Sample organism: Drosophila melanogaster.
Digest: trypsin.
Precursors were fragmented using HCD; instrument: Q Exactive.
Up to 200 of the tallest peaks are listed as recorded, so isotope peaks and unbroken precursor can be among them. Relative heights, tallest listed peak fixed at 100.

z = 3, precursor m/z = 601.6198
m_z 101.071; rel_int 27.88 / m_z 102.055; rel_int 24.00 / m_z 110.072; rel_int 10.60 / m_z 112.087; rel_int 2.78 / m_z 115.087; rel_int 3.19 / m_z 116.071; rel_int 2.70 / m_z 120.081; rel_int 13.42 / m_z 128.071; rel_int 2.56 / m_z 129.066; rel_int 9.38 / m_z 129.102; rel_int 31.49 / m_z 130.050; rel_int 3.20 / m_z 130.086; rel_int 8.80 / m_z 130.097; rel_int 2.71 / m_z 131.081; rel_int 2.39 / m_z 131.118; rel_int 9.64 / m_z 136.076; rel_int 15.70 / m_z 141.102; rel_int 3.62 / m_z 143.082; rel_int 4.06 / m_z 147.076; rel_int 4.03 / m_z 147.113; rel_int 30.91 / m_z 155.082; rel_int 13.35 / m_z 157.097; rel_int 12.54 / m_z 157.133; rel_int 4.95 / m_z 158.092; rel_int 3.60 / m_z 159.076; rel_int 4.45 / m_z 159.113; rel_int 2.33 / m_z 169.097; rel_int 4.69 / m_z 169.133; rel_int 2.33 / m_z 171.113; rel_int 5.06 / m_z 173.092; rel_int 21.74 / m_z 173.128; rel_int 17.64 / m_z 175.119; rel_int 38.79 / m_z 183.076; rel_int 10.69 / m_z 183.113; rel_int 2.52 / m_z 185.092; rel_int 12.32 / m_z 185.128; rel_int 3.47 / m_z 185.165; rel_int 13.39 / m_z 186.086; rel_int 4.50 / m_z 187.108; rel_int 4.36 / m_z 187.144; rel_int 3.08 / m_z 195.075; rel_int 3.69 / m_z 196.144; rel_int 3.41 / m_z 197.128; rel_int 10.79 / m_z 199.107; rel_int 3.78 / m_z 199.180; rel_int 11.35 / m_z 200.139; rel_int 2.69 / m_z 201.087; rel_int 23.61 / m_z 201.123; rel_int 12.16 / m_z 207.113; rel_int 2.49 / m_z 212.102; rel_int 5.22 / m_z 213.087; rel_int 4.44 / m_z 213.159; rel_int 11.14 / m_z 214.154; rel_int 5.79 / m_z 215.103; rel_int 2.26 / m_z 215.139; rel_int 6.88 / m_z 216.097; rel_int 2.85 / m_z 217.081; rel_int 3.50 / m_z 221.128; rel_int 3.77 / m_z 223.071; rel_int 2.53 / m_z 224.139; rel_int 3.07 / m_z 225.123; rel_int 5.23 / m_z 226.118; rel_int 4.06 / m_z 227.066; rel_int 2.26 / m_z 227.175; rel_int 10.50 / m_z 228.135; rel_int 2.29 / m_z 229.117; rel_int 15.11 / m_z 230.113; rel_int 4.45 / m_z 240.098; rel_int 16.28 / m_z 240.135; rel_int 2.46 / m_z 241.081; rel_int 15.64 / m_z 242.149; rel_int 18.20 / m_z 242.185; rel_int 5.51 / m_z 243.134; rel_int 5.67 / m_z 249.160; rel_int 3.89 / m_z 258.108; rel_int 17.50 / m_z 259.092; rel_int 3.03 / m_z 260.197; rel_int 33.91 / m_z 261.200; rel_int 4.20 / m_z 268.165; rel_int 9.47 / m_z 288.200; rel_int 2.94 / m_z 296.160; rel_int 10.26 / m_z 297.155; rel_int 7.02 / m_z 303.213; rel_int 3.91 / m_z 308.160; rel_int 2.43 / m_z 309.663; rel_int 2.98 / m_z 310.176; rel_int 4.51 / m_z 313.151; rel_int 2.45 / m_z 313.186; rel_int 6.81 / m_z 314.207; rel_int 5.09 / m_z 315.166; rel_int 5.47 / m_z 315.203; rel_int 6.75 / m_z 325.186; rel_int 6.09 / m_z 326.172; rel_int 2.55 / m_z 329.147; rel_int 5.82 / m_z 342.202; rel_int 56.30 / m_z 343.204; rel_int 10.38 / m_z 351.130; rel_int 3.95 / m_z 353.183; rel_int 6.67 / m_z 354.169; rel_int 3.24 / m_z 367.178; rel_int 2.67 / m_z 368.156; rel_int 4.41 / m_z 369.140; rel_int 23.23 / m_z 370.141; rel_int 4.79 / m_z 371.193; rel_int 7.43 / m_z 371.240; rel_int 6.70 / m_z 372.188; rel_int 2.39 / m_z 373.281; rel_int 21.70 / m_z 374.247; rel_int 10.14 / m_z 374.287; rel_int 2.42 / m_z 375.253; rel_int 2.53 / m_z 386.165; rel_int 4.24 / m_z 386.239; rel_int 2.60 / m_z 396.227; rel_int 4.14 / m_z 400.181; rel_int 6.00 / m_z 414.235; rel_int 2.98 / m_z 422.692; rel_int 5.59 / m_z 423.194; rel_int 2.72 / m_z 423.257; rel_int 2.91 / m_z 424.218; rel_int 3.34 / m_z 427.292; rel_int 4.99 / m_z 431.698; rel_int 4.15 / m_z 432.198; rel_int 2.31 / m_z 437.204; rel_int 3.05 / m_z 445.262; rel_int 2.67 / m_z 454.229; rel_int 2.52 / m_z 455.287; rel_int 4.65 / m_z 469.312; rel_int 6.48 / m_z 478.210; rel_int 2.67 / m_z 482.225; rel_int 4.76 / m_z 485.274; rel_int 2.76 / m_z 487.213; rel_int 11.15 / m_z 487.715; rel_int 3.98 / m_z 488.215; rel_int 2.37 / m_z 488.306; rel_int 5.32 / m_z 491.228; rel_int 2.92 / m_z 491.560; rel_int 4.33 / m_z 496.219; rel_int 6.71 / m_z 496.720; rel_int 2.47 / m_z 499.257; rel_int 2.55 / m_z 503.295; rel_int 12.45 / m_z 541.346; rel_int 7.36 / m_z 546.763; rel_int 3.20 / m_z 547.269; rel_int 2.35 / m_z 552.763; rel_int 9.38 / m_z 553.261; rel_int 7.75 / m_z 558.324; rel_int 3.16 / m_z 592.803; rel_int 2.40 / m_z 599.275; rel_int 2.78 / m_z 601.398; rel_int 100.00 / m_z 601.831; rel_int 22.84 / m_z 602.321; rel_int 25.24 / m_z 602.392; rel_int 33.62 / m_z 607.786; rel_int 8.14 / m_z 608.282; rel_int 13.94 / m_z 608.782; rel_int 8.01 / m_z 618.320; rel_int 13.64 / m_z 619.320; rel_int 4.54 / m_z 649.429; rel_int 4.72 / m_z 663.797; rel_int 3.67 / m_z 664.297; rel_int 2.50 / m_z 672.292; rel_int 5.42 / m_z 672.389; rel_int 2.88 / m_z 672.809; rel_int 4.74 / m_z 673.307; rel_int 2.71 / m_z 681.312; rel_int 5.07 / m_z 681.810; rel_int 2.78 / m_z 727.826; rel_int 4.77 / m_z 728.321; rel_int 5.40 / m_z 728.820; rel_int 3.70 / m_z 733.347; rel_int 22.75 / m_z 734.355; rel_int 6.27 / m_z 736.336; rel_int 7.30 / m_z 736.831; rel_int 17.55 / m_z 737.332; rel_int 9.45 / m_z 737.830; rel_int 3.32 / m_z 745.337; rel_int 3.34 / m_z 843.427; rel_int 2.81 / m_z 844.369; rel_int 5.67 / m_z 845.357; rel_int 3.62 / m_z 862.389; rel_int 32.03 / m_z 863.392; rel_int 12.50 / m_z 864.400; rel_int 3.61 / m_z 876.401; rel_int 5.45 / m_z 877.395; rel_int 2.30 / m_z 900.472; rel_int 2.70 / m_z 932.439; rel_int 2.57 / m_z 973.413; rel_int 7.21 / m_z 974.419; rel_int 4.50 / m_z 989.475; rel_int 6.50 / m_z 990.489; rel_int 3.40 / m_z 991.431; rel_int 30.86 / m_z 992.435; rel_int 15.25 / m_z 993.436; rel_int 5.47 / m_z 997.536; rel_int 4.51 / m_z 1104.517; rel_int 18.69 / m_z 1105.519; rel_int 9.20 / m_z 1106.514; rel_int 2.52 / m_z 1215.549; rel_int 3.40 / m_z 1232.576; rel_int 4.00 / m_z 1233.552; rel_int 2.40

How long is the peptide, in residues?
It contains 15 residues.

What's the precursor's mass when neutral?
1801.838 Da, obtained as 3 × (m/z − 1.00728).

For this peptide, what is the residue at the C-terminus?
Arginine, symbol R.

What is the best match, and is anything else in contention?
EALQEQLEEDDEAKR (confidence 99%)

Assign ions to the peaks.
[(101.071, "immonium Q"), (102.055, "a1"), (112.087, "immonium R-NH3"), (158.092, "y1-NH3"), (173.092, "a2"), (175.119, "y1"), (183.076, "b2-H2O"), (201.087, "b2"), (296.160, "b3-H2O"), (303.213, "y2"), (309.663, "y5(2+)"), (313.186, "internal-ALQ"), (353.183, "internal-LQE-H2O"), (367.178, "y6(2+)"), (368.156, "internal-QEQ-H2O"), (371.193, "internal-LQE"), (374.247, "y3"), (375.253, "y3 13C"), (386.165, "internal-QEQ"), (422.692, "y7-H2O(2+)"), (423.194, "y7-H2O(2+) 13C"), (424.218, "b4-H2O"), (431.698, "y7(2+)"), (432.198, "y7(2+) 13C"), (487.213, "y8-H2O(2+)"), (487.715, "y8-H2O(2+) 13C"), (488.215, "y8-H2O(2+) 13C2"), (496.219, "y8(2+)"), (496.720, "y8(2+) 13C"), (503.295, "y4"), (552.763, "y9(2+)"), (553.261, "y9(2+) 13C"), (607.786, "y10-H2O(2+)"), (608.282, "y10-NH3(2+)"), (608.782, "y10-NH3(2+) 13C"), (618.320, "y5"), (619.320, "y5 13C"), (681.312, "y11(2+)"), (681.810, "y11(2+) 13C"), (733.347, "y6"), (734.355, "y6 13C"), (736.336, "y12-H2O(2+)"), (736.831, "y12-NH3(2+)"), (737.332, "y12-NH3(2+) 13C"), (737.830, "y12-NH3(2+) 13C2"), (745.337, "y12(2+)"), (845.357, "y7-NH3"), (862.389, "y7"), (863.392, "y7 13C"), (864.400, "y7 13C2"), (973.413, "y8-H2O"), (974.419, "y8-H2O 13C"), (991.431, "y8"), (992.435, "y8 13C"), (993.436, "y8 13C2"), (1104.517, "y9"), (1105.519, "y9 13C"), (1106.514, "y9 13C2"), (1215.549, "y10-NH3"), (1232.576, "y10")]

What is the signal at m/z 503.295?
For m/z 503.295, the assignment is y4: the last 4 residues (EAKR), charge 1+.

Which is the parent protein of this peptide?
Myosin heavy chain, non-muscle (zip, Q99323), residues 1430 to 1444; the same sequence is also encoded elsewhere (other genes: 1).

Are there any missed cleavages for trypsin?
Yes, 1; the enzyme did not cut after K14.

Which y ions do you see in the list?
y1, y2, y3, y4, y5, y6, y7, y8, y9, y10, y11 and y12.